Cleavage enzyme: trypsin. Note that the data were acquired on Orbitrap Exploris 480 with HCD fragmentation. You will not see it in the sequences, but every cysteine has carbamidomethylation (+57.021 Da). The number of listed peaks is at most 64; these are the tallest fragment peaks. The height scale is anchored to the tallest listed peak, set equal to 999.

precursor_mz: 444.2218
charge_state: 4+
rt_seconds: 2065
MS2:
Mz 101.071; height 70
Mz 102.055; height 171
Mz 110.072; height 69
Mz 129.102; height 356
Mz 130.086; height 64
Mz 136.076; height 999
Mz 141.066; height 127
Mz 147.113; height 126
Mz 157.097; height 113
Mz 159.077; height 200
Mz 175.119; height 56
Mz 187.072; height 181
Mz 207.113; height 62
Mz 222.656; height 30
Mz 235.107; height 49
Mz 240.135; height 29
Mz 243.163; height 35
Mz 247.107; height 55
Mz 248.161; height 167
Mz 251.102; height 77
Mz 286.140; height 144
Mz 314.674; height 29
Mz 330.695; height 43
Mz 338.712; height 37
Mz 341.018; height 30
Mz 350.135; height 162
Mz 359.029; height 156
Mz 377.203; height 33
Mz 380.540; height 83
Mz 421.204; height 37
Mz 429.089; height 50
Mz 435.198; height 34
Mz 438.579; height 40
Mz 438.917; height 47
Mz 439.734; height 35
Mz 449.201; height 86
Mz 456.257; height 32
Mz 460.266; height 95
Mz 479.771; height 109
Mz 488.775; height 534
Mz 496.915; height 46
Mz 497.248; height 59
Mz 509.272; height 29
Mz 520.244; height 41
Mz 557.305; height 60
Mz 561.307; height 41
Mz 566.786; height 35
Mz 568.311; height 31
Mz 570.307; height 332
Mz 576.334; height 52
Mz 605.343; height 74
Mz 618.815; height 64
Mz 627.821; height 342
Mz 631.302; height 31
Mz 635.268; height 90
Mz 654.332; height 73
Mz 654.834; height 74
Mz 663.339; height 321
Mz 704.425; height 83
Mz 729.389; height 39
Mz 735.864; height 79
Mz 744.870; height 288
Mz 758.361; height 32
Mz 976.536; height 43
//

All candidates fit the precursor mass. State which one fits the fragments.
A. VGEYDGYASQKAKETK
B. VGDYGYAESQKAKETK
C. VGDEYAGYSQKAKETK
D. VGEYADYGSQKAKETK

D = VGEYADYGSQKAKETK. Matched b and y ions stand at 12 for A, 7 for B, 10 for C and 19 for D.

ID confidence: 99%
Annotated peaks: Y immonium (136.076), y9 2+ (488.775), a2 (129.102), y11 2+ (627.821), y10 2+ (570.307), y12 2+ (663.339), y13 2+ (744.870), int(GE-CO) (159.077), int(GE) (187.072), E immonium (102.055), y2 (248.161), int(GEY) (350.135), b3 (286.140), y1 (147.113), b2 (157.097), y9-H2O 2+ (479.771), y8 2+ (460.266), b6 (635.268), b4 (449.201), y10 3+ (380.540), y6 (704.425), y13-H2O 2+ (735.864), y12-H2O 2+ iso1 (654.834), y12-H2O 2+ (654.332), Q immonium (101.071), y11-H2O 2+ (618.815), y1-NH3 (130.086), int(YA-CO) (207.113), y13 3+ iso1 (497.248), y5 (576.334), int(YA) (235.107), y13 3+ (496.915), y9 (976.536), y10-H2O 2+ (561.307), b5 (520.244), y3 (377.203)